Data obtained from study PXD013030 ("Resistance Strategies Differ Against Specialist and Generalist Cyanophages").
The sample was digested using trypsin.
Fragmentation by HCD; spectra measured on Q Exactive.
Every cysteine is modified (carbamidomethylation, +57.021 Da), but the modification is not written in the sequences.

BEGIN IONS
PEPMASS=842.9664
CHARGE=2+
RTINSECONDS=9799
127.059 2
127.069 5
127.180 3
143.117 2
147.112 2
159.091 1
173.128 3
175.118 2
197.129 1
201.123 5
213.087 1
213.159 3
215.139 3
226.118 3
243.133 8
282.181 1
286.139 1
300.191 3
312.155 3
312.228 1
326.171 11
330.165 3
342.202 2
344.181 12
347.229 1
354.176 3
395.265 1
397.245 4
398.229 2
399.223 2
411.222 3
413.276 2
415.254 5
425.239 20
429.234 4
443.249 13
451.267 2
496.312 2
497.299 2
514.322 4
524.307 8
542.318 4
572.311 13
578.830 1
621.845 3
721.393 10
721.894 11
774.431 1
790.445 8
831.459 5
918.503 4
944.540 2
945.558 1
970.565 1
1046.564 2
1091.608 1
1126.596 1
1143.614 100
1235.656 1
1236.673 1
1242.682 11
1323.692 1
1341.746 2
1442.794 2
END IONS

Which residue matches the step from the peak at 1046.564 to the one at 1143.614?
The residue mass of proline (P) is 97.053, which matches the gap of 97.050.

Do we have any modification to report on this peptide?
No, none to report.

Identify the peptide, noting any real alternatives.
LETVVPQQPLELYR
Reliability: 99%

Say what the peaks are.
- 175.118: y1+
- 451.267: y3+
- 790.445: y6+
- 918.503: y7+
- 1046.564: y8+
- 1143.614: y9+
- 572.311: y9++
- 1242.682: y10+
- 621.845: y10++
- 1341.746: y11+
- 1442.794: y12+
- 243.133: b2+
- 344.181: b3+
- 443.249: b4+
- 542.318: b5+
- 1126.596: y9-NH3+
- 326.171: b3-H2O+
- 425.239: b4-H2O+
- 524.307: b5-H2O+
- 215.139: a2+
- 415.254: a4+
- 514.322: a5+
- 173.128: int(TV-CO)
- 197.129: int(VP)
- 201.123: int(TV)
- 226.118: int(PQ)
- 282.181: int(TVV-H2O)
- 300.191: int(TVV)
- 312.155: int(ETV-H2O)
- 330.165: int(ETV)
- 354.176: int(PQQ)
- 397.245: int(TVVP)
- 429.234: int(ETVV)

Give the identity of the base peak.
That peak, m/z 1143.614, is y9+: the last 9 residues (PQQPLELYR), charge 1+.

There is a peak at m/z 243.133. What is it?
The ion b2+ gives the peak at m/z 243.133; it corresponds to the first 2 residues (LE), charge 1+.

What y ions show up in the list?
y1, y3, y6, y7, y8, y9, y10, y11 and y12.

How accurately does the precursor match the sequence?
Taking 842.9671 as the calculated m/z, the error equals -0.8 ppm.